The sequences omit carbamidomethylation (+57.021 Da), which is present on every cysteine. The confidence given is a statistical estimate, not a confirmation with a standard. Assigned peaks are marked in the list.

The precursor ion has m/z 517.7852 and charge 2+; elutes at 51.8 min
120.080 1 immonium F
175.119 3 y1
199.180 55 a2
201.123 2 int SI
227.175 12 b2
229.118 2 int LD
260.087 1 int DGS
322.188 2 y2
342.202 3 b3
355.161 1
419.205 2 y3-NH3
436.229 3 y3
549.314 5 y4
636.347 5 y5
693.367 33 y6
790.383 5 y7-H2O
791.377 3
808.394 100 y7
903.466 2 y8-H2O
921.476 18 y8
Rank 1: LLDGSINFR (0.99)
Intensity explained: 98%
Bond coverage: 8 of 8
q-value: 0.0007
Neutral mass: 1033.556 Da

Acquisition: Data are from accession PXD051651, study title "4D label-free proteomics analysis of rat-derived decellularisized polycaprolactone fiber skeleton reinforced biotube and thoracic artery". organism=Rattus norvegicus. Decellularized scaffolds trypsin-digested; peptides separated on EASY-nLC 1000 nano-UHPLC, NSI ionization, analysed label-free (4D) on Orbitrap Exploris 480. The sample: material: decellularized polycaprolactone fiber reinforced biotube. The digestion used trypsin. MS2 fragmentation method: HCD.